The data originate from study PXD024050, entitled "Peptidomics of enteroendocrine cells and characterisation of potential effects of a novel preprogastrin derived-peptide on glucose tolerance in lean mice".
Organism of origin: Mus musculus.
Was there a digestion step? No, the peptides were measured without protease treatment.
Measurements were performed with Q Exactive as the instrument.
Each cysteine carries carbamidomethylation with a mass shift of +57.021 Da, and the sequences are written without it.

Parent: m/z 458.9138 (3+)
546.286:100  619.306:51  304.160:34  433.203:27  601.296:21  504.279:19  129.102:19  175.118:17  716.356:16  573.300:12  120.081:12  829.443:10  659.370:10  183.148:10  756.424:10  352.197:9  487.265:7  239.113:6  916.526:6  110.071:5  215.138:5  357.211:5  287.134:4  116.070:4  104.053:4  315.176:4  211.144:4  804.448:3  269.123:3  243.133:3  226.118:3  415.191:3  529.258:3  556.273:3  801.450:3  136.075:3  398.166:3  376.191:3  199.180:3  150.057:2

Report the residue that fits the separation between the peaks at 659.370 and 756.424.
The residue matching the gap of 97.054 is proline (P), residue mass 97.053.

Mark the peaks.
{"175.118": "y1", "304.160": "y2", "433.203": "y3", "546.286": "y4", "659.370": "y5", "756.424": "y6", "357.211": "b3", "504.279": "b4", "619.306": "b5", "716.356": "b6", "829.443": "b7", "287.134": "y2-NH3", "415.191": "y3-H2O", "529.258": "y4-NH3", "226.118": "b2-H2O", "601.296": "b5-H2O", "801.450": "a7", "183.148": "int(PI-CO)", "211.144": "int(PI)", "215.138": "int(IE-CO)", "243.133": "int(IE)", "120.081": "immonium F"}

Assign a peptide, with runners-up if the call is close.
KDLFDPIIEER
Conf.: firm, 99%

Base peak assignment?
What appears at m/z 546.286 is y4, namely the last 4 residues (IEER), charge 1+.

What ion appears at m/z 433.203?
The peak at m/z 433.203 is the ion y3, which here means the last 3 residues (EER), charge 1+.

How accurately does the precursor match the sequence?
The mass error is +0.4 ppm, as the calculated m/z is 458.9136.